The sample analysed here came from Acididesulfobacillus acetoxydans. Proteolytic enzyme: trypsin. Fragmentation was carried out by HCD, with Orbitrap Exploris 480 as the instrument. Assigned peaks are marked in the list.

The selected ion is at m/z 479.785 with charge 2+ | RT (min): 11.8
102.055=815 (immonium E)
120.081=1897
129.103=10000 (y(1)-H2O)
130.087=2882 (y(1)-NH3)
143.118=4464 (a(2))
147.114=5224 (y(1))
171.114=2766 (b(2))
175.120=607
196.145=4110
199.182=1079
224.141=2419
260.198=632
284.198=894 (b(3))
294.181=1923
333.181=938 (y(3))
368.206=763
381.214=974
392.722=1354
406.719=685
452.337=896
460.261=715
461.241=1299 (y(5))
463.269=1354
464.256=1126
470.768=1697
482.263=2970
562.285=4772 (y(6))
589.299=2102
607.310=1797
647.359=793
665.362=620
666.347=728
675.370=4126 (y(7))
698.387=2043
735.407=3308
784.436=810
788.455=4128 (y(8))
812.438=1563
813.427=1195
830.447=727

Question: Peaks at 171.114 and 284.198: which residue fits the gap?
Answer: With a residue mass of 113.084, leucine or isoleucine (L/I) matches the gap of 113.084.

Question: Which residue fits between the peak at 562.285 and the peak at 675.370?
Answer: The separation is 113.085, consistent with leucine or isoleucine (L/I) at residue mass 113.084.

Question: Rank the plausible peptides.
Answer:
* AVIITGAGEK (99%)

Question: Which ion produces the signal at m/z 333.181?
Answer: m/z 333.181 is y(3): the last 3 residues (GEK), charge 1+.

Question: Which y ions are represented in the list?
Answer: y1, y3, y5, y6, y7 and y8.

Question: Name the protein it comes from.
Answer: short-chain-enoyl-CoA hydratase (DEACI_1774, A0A8S0WXR9), residues 50 to 59.